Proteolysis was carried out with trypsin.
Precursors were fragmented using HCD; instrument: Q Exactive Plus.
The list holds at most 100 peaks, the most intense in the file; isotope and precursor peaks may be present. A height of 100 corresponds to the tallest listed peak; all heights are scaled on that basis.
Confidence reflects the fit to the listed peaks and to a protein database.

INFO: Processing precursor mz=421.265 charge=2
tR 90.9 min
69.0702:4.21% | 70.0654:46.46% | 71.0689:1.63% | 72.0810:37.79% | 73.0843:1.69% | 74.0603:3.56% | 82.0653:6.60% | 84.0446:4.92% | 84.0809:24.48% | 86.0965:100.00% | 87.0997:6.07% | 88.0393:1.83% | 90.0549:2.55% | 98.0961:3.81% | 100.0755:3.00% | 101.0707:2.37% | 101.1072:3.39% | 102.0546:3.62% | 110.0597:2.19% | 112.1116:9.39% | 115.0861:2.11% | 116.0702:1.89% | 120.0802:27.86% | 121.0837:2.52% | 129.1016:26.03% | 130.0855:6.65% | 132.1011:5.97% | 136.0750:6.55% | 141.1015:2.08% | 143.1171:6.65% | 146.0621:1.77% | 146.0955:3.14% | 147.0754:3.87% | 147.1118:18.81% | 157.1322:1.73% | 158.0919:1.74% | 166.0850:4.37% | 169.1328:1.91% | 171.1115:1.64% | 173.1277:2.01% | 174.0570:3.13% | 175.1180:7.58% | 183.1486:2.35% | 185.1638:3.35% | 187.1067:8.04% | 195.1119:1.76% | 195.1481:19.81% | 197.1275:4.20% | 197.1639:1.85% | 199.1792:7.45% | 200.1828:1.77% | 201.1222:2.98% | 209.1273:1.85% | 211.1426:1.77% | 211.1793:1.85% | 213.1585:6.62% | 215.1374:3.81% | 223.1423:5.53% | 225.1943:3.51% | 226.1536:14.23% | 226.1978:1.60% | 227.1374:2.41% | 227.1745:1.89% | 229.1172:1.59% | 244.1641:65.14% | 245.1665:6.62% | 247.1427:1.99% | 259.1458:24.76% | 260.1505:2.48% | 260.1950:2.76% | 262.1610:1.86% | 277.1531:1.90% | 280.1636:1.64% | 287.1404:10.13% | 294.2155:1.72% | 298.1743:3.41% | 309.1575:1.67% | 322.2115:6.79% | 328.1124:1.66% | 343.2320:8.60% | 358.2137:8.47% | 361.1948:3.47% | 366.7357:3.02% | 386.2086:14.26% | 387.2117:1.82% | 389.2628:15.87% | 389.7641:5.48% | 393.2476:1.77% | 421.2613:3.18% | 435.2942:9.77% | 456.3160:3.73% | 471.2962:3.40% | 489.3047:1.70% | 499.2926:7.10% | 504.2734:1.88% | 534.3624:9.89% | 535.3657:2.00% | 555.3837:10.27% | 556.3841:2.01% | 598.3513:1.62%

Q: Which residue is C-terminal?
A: Residue: lysine (K).

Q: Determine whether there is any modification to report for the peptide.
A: Yes, it is modified: an acetaldehyde adduct on the N-terminus and oxidation on M1.

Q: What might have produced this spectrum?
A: [Delta:H(2)C(2)]-M[Oxidation]IVIVPK
Estimated probability: 90%

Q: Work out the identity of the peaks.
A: 86.10 is Imm-L/I, 244.16 is y2, 70.07 is Imm-P, 72.08 is Imm-V, 129.10 is y1-H2O, 259.15 is a2, 84.08 is Imm-K-NH3, 147.11 is y1, 389.26 is precursor-CH4SO++, 386.21 is b3, 226.15 is y2-H2O, 555.38 is y5, 287.14 is b2, 534.36 is b5-CH4SO, 435.29 is b4-CH4SO, 343.23 is y3, 358.21 is a3, 499.29 is b4, 322.21 is b3-CH4SO, 130.09 is y1-NH3, 245.17 is y2 isotope, 213.16 is internal-IV, 87.10 is Imm-L/I isotope, 223.14 is b2-CH4SO, 389.76 is precursor-CH4SO++ isotope, 197.13 is internal-VP, 456.32 is y4, 471.30 is a4, 101.11 is Imm-K, 185.16 is internal-IV-CO, 421.26 is precursor++, 174.06 is b1, 260.15 is a2 isotope, 227.14 is y2-NH3, 556.38 is y5 isotope, 535.37 is b5-CH4SO isotope, 169.13 is internal-VP-CO, 387.21 is b3 isotope, 146.06 is a1, 73.08 is Imm-V isotope, 71.07 is Imm-P isotope

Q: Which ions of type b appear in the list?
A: b1, b2, b3 and b4.

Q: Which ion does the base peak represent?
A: m/z 86.0965 = Imm-L/I; the immonium ion of leucine or isoleucine.

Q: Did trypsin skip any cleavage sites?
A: No site was missed.